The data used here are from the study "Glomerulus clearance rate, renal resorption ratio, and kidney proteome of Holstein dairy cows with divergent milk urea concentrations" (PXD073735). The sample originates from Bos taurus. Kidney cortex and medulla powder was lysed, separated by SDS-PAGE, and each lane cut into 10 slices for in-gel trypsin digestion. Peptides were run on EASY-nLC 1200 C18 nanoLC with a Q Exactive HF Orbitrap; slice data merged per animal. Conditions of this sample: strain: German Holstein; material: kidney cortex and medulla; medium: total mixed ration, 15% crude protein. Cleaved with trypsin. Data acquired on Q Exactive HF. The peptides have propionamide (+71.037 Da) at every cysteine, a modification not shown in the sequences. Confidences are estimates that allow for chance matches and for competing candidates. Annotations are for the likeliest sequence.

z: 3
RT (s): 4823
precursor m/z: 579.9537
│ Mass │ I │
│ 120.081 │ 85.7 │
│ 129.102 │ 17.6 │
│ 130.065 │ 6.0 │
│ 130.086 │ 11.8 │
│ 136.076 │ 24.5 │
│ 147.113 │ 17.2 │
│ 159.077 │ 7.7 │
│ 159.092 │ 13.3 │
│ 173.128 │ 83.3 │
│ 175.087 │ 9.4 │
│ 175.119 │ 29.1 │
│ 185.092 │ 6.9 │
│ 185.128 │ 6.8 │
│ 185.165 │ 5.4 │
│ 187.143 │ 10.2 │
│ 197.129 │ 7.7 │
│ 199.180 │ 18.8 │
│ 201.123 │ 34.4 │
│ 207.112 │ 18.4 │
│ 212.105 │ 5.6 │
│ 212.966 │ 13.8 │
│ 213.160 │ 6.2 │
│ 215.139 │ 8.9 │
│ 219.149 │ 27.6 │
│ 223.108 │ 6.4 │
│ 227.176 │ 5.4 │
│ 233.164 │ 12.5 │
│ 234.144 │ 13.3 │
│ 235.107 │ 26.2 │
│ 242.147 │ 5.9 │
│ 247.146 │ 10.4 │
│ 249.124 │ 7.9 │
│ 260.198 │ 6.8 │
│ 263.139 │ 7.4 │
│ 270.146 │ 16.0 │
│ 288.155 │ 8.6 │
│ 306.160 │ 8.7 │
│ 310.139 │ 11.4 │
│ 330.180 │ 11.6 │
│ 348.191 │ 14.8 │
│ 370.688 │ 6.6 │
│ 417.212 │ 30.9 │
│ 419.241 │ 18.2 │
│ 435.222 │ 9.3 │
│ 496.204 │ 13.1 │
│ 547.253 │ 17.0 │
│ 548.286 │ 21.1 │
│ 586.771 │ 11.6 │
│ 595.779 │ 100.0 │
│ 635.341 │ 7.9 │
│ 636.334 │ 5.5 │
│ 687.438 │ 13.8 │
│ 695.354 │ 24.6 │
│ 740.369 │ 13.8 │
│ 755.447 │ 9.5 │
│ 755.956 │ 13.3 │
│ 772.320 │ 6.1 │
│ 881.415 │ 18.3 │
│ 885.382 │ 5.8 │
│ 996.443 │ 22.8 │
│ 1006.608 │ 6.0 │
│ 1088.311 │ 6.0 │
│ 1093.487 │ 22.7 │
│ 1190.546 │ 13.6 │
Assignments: 175.119 (y1), 306.160 (y2), 419.241 (y3), 548.286 (y4), 695.354 (y5), 881.415 (y7), 996.443 (y8), 1093.487 (y9), 547.253 (y9++), 1190.546 (y10), 595.779 (y10++), 201.123 (b2), 288.155 (b3), 435.222 (b4), 586.771 (y10-H2O++), 270.146 (b3-H2O), 417.212 (b4-H2O), 173.128 (a2), 207.112 (int SF-CO), 235.107 (int SF), 310.139 (int PPD), 330.180 (int ISF-H2O), 348.191 (int ISF), 496.204 (int PPDGE), 120.081 (imm(F))
Peptide matches:
1. SISFIPPDGEFELMR | confident
Formula: C79H120N18O24S
Calculated mass: 1736.8444 Da
Matched intensity: 63%
Cleavages seen: 12 of 14
Species: Bos taurus
Measured neutral mass: 1736.839 Da
Residues the ladder does not order: S1-I2, G9-E10